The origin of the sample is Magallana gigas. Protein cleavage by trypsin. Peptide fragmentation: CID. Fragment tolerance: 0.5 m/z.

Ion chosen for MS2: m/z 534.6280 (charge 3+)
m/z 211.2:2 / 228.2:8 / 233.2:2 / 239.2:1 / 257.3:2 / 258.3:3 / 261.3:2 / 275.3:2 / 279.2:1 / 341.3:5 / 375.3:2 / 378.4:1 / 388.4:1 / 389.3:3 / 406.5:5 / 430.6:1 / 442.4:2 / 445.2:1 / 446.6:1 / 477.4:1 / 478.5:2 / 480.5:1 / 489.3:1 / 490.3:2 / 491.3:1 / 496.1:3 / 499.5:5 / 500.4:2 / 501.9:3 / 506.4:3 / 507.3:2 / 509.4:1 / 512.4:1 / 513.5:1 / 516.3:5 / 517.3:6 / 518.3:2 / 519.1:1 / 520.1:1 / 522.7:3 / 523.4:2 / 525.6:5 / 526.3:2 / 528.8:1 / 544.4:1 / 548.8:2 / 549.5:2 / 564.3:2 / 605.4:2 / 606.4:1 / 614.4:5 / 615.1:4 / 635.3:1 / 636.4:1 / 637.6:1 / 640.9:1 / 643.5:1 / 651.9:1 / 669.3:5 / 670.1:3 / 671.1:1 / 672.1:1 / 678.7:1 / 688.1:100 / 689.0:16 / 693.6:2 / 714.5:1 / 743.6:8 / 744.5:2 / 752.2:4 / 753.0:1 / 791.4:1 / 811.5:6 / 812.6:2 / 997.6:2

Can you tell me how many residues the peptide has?
13 residues long.

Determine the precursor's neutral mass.
Take the m/z, subtract 1.00728, multiply what remains by 3, and you get 1600.862 Da.

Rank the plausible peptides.
VQFMVWPAVFLHK (99%)

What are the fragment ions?
688.1 [y11^2+], 743.6 [y12-17^2+], 228.2 [b2], 811.5 [y7], 406.5 [y7^2+], 614.4 [y10^2+], 499.5 [y8^2+], 752.2 [y12^2+], 506.4 [b4], 812.6 [y7 iso1], 211.2 [b2-17], 605.4 [b5], 606.4 [b5 iso1]

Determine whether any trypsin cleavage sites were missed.
There are none.

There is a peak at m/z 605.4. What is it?
m/z 605.4 is assigned as b5, that is, the first 5 residues (VQFMV), charge 1+.